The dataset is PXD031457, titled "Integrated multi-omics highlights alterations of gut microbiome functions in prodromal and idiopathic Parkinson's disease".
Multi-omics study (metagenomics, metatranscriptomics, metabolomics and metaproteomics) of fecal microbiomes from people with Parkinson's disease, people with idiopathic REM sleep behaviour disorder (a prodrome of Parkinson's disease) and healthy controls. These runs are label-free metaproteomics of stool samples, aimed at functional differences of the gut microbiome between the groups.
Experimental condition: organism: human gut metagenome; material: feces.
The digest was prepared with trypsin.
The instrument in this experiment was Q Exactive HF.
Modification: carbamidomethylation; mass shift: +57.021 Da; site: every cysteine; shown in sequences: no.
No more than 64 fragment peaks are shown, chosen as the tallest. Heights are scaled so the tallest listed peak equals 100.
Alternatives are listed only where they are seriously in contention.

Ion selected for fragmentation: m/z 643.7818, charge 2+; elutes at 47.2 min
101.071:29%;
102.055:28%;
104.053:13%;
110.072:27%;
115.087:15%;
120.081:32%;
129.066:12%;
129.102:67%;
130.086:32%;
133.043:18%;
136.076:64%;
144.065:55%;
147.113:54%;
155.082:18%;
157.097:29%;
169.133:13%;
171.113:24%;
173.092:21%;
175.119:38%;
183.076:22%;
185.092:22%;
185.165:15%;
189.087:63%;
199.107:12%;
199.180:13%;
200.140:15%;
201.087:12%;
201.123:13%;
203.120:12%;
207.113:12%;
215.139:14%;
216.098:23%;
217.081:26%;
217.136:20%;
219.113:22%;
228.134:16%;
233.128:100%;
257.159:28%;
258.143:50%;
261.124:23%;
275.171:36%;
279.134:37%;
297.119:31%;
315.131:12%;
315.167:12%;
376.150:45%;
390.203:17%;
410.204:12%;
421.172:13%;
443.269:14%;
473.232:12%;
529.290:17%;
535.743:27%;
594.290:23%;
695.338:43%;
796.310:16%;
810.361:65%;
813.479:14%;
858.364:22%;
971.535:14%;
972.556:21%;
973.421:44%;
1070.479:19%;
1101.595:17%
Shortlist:
* DTPYDTGFDQK (0.99)
Modified residues: none | Elemental formula: C56H79N13O22 | Theoretical neutral mass: 1285.5463 Da | Mass error: +2.2 ppm | Bonds covered: 8 of 10 | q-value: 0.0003 | Observed mass: 1285.549 Da
Labelled peaks:
147.113 y1
275.171 y2
390.203 y3
594.290 y5
695.338 y6
810.361 y7
973.421 y8
1070.479 y9
535.743 y9 2+
217.081 b2
129.102 y1-H2O
130.086 y1-NH3
257.159 y2-H2O
258.143 y2-NH3
189.087 a2
376.150 int(PYD)
421.172 int(DTGF)
101.071 imm(Q)
120.081 imm(F)
136.076 imm(Y)